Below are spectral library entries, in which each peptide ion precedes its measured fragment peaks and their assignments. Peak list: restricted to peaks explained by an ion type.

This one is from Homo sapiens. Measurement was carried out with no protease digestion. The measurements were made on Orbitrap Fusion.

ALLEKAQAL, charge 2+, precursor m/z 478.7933
> 84.0446 | 1 [imm. E-H2O]
> 84.0806 | 6 [imm. K-NH3]
> 86.0964 | 53 [imm. L/I]
> 132.1020 | 12 [y1]
> 157.1338 | 45 [a2]
> 185.1286 | 27 [b2]
> 199.1806 | 2 [int. LL-CO]
> 200.1036 | 4 [int. AQ]
> 203.1394 | 8 [y2]
> 215.1395 | 3 [int. LE-CO]
> 227.1758 | 1 [int. LL]
> 240.1347 | 5 [int. EK-H2O]
> 243.1342 | 3 [int. LE]
> 258.1456 | 2 [int. EK]
> 271.1409 | 2 [int. AQA]
> 298.2134 | 6 [b3]
> 311.1719 | 2 [int. EKA-H2O]
> 313.1879 | 2 [y3-H2O]
> 314.1713 | 1 [y3-NH3]
> 328.1985 | 2 [int. KAQ]
> 329.1828 | 2 [int. EKA]
> 331.1986 | 1 [y3]
> 371.2305 | 2 [int. LEK]
> 377.7269 | 1 [b7++]
> 399.2366 | 3 [int. KAQA]
> 427.2563 | 2 [b4]
> 442.2668 | 7 [int. LEKA]
> 513.3074 | 1 [y5-NH3]
> 530.3310 | 11 [y5]
> 608.3786 | 1 [b6-H2O]
> 626.3879 | 3 [b6]
> 641.3632 | 12 [y6-H2O]
> 659.3737 | 30 [y6]
> 754.4465 | 14 [b7]
> 772.4570 | 100 [y7]
> 807.4719 | 2 [b8-H2O]
> 825.4834 | 24 [b8]
> 885.5433 | 3 [y8]
> 956.5784 | 83 [p]
Confidence: confident

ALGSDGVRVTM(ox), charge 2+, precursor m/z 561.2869
> 86.0968 | 11 [imm. L/I]
> 157.1348 | 10 [a2]
> 166.0544 | 3 [y1]
> 185.1298 | 4 [b2]
> 267.1027 | 1 [y2]
> 469.2271 | 1 [y9++]
> 522.2753 | 2 [y4]
> 614.3674 | 3 [y6-CH4SO]
> 678.3651 | 5 [y6]
> 793.3936 | 4 [y7]
> 855.4753 | 1 [b9]
> 873.4483 | 8 [y9-CH4SO]
> 880.4273 | 2 [y8]
> 919.4371 | 1 [y9-H2O]
> 937.4482 | 20 [y9]
> 956.5275 | 2 [b10]
> 1121.5757 | 100 [p]
Confidence: confident

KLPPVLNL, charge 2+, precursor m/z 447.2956
> 84.0805 | 19 [imm. K-NH3]
> 86.0964 | 91 [imm. L/I]
> 87.0550 | 14 [imm. N]
> 132.1019 | 23 [y1]
> 169.1336 | 11 [int. PV-CO]
> 195.1128 | 9 [int. PP]
> 197.1285 | 13 [int. PV]
> 224.1758 | 8 [b2-H2O]
> 228.1345 | 12 [y2-H2O]
> 229.1184 | 18 [y2-NH3]
> 242.1866 | 31 [b2]
> 246.1452 | 32 [y2]
> 294.1819 | 31 [int. PPV]
> 310.2131 | 8 [int. PVL]
> 322.2132 | 6 [b3-NH3]
> 339.2396 | 12 [b3]
> 342.2030 | 4 [y3-NH3]
> 359.2296 | 9 [y3]
> 407.2660 | 28 [int. LPPV]
> 424.2560 | 5 [int. PVLN]
> 436.2923 | 6 [b4]
> 438.2906 | 4 [p-H2O++]
> 507.3663 | 8 [a5]
> 518.3344 | 10 [b5-NH3]
> 521.3094 | 16 [int. PPVLN]
> 535.3615 | 65 [b5]
> 538.3242 | 5 [y5-NH3]
> 555.3514 | 19 [y5]
> 620.4504 | 9 [a6]
> 631.4189 | 11 [b6-NH3]
> 635.3774 | 18 [y6-NH3]
> 648.4452 | 74 [b6]
> 652.4038 | 100 [y6]
> 745.4627 | 9 [b7-NH3]
> 762.4877 | 55 [b7]
> 893.5829 | 27 [p]
Confidence: confident

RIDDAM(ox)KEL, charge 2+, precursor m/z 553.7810
> 84.0810 | 3 [imm. K-NH3]
> 243.1359 | 1 [y2-H2O]
> 385.2226 | 1 [b3]
> 483.2247 | 1 [b4-NH3]
> 500.2511 | 7 [b4]
> 571.2886 | 4 [b5]
> 654.3254 | 2 [b6-CH4SO]
> 718.3247 | 6 [b6]
> 782.4227 | 7 [b7-CH4SO]
> 846.4198 | 1 [b7]
> 911.4651 | 4 [b8-CH4SO]
> 957.4521 | 2 [b8-H2O]
> 975.4637 | 5 [b8]
> 1106.5618 | 100 [p]
Confidence: probable

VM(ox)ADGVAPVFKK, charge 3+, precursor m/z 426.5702
> 120.0810 | 4 [imm. F]
> 129.1024 | 46 [y1-H2O]
> 130.0863 | 3 [y1-NH3]
> 147.1128 | 5 [y1]
> 203.1280 | 3 [y3-NH3++]
> 247.1117 | 8 [b2]
> 275.2086 | 7 [y2]
> 343.1621 | 4 [int. ADGV]
> 344.1968 | 4 [int. PVF]
> 345.2218 | 5 [y6++]
> 391.1295 | 4 [int. M(ox)ADG]
> 422.2774 | 16 [y3]
> 462.2020 | 5 [a5]
> 472.2916 | 4 [int. PVFK]
> 490.1970 | 20 [b5]
> 516.2990 | 9 [y10++]
> 521.3453 | 12 [y4]
> 525.2676 | 8 [b6-CH4SO]
> 561.2722 | 7 [a6]
> 589.2662 | 27 [b6]
> 618.3983 | 100 [y5]
> 660.3032 | 12 [b7]
> 689.4355 | 10 [y6]
> 960.5547 | 4 [y9]
Confidence: confident